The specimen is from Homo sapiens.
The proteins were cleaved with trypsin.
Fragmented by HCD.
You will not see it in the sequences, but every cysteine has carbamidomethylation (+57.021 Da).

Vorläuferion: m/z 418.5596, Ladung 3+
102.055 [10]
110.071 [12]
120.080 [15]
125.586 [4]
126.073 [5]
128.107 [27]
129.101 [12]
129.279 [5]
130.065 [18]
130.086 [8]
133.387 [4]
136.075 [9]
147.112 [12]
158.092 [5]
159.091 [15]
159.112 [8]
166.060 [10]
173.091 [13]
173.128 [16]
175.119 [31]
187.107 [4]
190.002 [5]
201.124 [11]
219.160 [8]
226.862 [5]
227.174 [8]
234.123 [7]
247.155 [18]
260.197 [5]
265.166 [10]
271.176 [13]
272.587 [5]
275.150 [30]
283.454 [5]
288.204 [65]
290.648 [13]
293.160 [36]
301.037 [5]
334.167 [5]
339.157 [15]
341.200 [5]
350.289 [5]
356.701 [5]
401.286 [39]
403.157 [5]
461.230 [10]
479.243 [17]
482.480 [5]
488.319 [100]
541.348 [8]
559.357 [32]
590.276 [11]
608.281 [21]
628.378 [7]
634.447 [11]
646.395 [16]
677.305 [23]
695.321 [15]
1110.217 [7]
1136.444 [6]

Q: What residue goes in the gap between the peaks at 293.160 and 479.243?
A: The gap equals 186.083 and corresponds to tryptophan (W), which has a residue mass of 186.079.

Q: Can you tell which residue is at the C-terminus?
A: The residue is arginine (R).

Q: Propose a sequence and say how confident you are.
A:
1. [Acetyl]-IHWESASLLR, probability 99%

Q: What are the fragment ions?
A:
ion	m/z
imm. E	102.055
imm. H	110.071
a1	128.107
y1-NH3	158.092
imm. W	159.091
int SL-CO	173.128
y1	175.119
int SL	201.124
int LL	227.174
a2	265.166
y2-NH3	271.176
b2-H2O	275.150
y2	288.204
b2	293.160
b5-H2O++	339.157
y3	401.286
b3-H2O	461.230
b3	479.243
y4	488.319
y5-H2O	541.348
y5	559.357
b4-H2O	590.276
b4	608.281
y6-H2O	628.378
y6	646.395
b5-H2O	677.305
b5	695.321

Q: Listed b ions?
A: b2, b3, b4 and b5.

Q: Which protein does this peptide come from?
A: Complement C3 (C3, P01024), residues 1311 to 1320.